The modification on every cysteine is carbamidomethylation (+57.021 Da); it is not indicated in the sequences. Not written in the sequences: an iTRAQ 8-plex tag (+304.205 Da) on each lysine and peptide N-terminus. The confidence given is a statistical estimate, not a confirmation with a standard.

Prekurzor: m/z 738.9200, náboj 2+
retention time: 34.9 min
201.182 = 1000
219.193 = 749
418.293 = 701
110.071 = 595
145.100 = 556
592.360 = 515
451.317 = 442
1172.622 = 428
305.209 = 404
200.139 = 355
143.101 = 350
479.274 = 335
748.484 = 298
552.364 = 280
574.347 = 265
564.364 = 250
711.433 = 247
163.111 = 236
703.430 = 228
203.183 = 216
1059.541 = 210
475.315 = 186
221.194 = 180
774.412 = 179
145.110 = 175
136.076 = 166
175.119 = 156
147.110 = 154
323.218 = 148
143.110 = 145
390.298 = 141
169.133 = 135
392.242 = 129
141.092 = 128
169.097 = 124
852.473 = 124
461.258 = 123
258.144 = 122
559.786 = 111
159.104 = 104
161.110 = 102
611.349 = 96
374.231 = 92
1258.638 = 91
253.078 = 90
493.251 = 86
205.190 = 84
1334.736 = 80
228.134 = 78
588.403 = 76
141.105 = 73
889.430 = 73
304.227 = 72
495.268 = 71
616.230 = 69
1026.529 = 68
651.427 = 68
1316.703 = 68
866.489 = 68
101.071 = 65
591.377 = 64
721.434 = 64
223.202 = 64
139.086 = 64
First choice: IGLDYCK
Certainty: confident, 99%
Modifications: only the fixed ones
Formula: C52[13C]14H109N15[15N]2O18S
Precursor error: -0.9 ppm
Explained intensity: 21%
Bond coverage: 6 of 6
Protein match: RNA helicase (C7M84_006115, A0A3R7PL42)
Protein positions: 419-425
Fragment assignments:
451.317 → y1 +K
611.349 → y2 +C
774.412 → y3 +Y
889.430 → y4 +D
1059.541 → y6 +GL
418.293 → b1 +I
475.315 → b2 +G
588.403 → b3 +L
703.430 → b4 +D
866.489 → b5 +Y
1026.529 → b6 +C
493.251 → y5-NH3(2+)
390.298 → a1
136.076 → imm(Y)

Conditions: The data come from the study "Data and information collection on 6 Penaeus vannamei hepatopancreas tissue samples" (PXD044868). The analysed material came from Penaeus vannamei. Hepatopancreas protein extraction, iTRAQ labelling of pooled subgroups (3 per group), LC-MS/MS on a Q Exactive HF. Experimental condition: material: hepatopancreas; treatment: white spot syndrome virus infection; time: 12 h post infection. Cleavage enzyme: trypsin. The experiment used Q Exactive HF as its mass spectrometer.